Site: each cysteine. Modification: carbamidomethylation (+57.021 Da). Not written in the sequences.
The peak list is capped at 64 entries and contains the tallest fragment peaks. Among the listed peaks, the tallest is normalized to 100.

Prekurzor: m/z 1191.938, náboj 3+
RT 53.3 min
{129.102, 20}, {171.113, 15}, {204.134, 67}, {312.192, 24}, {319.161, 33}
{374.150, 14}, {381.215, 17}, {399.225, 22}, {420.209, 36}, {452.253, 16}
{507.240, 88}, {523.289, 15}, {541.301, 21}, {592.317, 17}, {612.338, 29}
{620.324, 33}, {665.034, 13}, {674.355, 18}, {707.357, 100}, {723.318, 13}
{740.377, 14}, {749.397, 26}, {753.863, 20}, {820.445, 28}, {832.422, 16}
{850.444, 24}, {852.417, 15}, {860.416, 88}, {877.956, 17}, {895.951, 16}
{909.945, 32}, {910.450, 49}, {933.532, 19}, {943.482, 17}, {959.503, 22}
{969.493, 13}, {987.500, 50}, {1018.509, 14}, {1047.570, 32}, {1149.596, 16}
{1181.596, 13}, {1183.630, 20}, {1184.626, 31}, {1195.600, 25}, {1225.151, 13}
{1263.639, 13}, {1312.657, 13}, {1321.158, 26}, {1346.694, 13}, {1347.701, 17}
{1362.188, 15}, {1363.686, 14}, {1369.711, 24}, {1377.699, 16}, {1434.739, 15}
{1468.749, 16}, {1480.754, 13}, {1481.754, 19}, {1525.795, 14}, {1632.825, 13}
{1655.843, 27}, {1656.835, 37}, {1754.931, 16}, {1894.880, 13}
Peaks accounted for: 204.134 y2, 319.161 y3, 420.209 y4, 507.240 y5, 620.324 y6, 707.357 y7, 820.445 y8, 933.532 y9, 1047.570 y10, 1184.626 y11, 1369.711 y13, 1655.843 y16, 1754.931 y17, 877.956 y17^2, 1195.600 y22^2, 1362.188 y25^2, 312.192 b3, 399.225 b4, 541.301 b6, 612.338 b7, 749.397 b8, 850.444 b9, 987.500 b10, 1183.630 b12, 592.317 b12^2, 1346.694 b13, 753.863 b14^2, 860.416 b16^2, 909.945 b17^2, 959.503 b18^2, 1263.639 b24^2, 129.102 y1-H2O, 1480.754 y14-NH3, 740.377 y14-H2O^2, 381.215 b4-H2O, 452.253 b5-H2O, 523.289 b6-H2O, 832.422 b9-H2O, 969.493 b10-H2O, 1468.749 b28-NH3^2, 171.113 a2, 374.150 CVN internal, 910.450 b17^2 isotope, 1347.701 b13 isotope, 1481.754 y14-NH3 isotope, 1656.835 y16 isotope
Best hit: TPLSAAAHTHPVYCVNVVGTQNAHNLISISTDGK with an M+1 precursor
Certainty: very likely
Mods: only the fixed ones
Molecular formula: C154H246N46O50S
Monoisotopic mass: 3571.7842 Da
Bond coverage: 24 of 33
Protein's organism: Homo sapiens
Measured neutral mass: 3572.792 Da (M+1 peak)
Stretches of unproven order: T1-L3, P11-V12, V15-N16, G19-Q21, N22-A23, G33-K34

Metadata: This sample is of Homo sapiens origin. Recorded for this sample: clinical group: histologically normal; time: fetal; material: ovary; extract: basic reversed-phase peptide fractionation; method: basic reversed-phase fractionation, LTQ Orbitrap Elite; fraction: 01. Enzyme used for proteolysis: trypsin. Fragmented by HCD.